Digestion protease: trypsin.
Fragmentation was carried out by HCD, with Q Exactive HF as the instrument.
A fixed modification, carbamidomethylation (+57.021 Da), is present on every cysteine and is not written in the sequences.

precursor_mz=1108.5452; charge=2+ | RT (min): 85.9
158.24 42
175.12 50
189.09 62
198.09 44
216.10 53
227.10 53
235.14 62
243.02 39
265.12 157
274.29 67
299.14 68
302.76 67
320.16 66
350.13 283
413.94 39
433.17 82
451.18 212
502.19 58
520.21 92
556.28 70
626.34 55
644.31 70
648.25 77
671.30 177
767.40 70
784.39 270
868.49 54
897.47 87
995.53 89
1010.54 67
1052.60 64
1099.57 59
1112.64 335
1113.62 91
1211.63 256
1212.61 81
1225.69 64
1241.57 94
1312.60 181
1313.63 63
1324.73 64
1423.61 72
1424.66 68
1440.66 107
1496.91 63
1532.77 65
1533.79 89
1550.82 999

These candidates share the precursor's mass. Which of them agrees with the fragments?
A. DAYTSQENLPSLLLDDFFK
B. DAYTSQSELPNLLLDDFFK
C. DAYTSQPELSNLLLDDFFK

The answer is C, DAYTSQPELSNLLLDDFFK. Matched fragment ions of the b and y series: 8 for A, 8 for B and 10 for C.

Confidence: secure
Annotation:
| m/z | ion |
|---|---|
| 189.09 | int TS |
| 198.09 | int SQ-H2O |
| 216.10 | int SQ |
| 227.10 | int PE |
| 265.12 | int YT |
| 350.13 | b3 |
| 433.17 | b4-H2O |
| 451.18 | b4 |
| 520.21 | b5-H2O |
| 556.28 | y4 |
| 648.25 | b6-H2O |
| 671.30 | y5 |
| 767.40 | y13-NH3^2 |
| 784.39 | y6 |
| 897.47 | y7 |
| 1010.54 | y8 |
| 1211.63 | y10 |
| 1324.73 | y11 |
| 1533.79 | y13-NH3 |
| 1550.82 | y13 |